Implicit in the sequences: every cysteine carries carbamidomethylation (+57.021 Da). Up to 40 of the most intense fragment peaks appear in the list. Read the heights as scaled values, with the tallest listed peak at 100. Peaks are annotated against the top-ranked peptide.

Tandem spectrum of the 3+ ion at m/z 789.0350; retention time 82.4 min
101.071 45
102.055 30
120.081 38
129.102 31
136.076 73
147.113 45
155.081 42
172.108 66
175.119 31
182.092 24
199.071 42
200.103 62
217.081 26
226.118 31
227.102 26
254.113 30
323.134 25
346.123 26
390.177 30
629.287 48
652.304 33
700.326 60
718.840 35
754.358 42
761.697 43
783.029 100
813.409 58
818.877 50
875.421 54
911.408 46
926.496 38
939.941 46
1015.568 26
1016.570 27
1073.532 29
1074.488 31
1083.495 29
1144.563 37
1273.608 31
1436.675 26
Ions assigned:
mz,ion
101.07,a(1)
102.06,immonium E
129.10,y(1)-H2O
136.08,immonium Y
147.11,y(1)
172.11,a(2)
182.09,b(2)-H2O
199.07,int SE-H2O
200.10,b(2)
217.08,int SE
254.11,b(3)-NH3
346.12,int SEE
629.29,y(5)
700.33,y(6)
718.84,y(12)++
754.36,y(13)++
783.03,precursor-H2O+++
813.41,y(7)
818.88,y(14)++
875.42,y(15)++
911.41,b(9)-H2O
926.50,y(8)
939.94,y(16)++
1073.53,y(9)
1083.50,y(19)++
1144.56,y(10)
1273.61,y(11)
1436.68,y(12)
Peptide call: QAASEELEAYEAM[Oxidation]LLAHESEK [near certain, 99%]
Molecular formula: C100H157N25O39S; Monoisotopic mass: 2364.0791 Da; Bonds covered: 14 of 20; Protein match: Phospholipase A-2-activating protein (AXG93_1587s1290, A0A176WP14); Residues: 300-320; Measured neutral mass: 2364.083 Da

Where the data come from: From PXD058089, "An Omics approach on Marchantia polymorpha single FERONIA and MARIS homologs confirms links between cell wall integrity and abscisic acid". Source organism: Marchantia polymorpha. The digest was prepared with trypsin. Precursors were fragmented using HCD; instrument: Q Exactive Plus.